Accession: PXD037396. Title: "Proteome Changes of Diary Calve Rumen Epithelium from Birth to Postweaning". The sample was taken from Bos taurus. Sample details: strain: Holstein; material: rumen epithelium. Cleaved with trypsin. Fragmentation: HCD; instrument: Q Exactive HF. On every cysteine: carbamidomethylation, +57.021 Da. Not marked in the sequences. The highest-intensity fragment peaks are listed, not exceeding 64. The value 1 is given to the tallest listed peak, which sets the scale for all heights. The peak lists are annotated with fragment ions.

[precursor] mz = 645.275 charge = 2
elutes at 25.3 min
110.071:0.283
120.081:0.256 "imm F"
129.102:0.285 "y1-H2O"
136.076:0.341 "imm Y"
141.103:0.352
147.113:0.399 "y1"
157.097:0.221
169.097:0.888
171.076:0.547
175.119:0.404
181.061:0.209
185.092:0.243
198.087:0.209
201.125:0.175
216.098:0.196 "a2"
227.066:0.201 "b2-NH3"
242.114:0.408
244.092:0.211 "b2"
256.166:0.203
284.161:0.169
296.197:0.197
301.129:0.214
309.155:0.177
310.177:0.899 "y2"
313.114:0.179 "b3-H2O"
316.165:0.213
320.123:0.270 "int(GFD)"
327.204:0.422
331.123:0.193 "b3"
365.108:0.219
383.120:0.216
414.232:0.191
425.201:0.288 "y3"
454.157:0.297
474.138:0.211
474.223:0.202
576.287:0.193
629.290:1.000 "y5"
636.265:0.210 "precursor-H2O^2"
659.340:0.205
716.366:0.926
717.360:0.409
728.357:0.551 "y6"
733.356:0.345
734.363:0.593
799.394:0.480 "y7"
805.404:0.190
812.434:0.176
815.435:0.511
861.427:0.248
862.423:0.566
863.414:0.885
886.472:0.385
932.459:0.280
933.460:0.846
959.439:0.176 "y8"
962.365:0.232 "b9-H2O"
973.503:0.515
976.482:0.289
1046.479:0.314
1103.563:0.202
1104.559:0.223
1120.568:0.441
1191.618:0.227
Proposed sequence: QDSCAVGFDYK, probability 0.99
Modifications: only the fixed ones; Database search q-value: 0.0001; Observed mass: 1288.535 Da; Order not shown by the fragments: Q1-D2, G7-F8